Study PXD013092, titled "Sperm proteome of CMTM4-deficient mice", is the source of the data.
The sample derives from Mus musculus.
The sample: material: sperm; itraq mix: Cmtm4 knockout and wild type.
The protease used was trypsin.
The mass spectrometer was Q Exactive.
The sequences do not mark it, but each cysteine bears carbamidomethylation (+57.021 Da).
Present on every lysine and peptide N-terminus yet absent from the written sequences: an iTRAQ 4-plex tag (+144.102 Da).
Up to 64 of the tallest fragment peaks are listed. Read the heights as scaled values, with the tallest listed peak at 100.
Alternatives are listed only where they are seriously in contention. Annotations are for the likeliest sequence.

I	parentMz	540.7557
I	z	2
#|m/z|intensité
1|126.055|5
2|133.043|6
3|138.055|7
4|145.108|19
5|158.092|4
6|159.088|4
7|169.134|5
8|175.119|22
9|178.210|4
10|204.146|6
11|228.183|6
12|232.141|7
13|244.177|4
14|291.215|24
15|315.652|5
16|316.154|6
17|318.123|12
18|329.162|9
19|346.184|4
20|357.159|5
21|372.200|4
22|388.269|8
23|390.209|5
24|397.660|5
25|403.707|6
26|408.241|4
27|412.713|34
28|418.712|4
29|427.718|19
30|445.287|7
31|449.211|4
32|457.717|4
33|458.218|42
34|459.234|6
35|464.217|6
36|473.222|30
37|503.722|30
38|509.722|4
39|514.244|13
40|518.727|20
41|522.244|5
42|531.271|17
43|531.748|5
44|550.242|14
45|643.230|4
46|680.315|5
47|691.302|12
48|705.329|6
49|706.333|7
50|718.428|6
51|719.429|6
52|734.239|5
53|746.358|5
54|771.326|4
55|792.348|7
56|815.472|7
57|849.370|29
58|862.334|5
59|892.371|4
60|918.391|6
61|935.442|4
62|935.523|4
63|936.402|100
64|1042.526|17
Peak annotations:
133.04 immonium C(cam)
145.11 whole tag
158.09 y1-NH3
175.12 y1
204.15 a1
232.14 b1
318.12 y2-NH3
357.16 internal-CPV
372.20 b3-H2O
390.21 b3
514.24 y4-NH3
522.24 a4
531.27 y4
531.75 p-H2O^2
550.24 b4
691.30 y5
746.36 b6
792.35 y6
849.37 y7
First choice: SGTCPVCR (confident, 99%)
PTMs: only the fixed ones | Error: -0.5 ppm | Explained intensity: 28% | Cleavages seen: 6 of 7 | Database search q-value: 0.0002 | Precursor neutral mass: 1079.497 Da | Residues the ladder does not order: P5-V6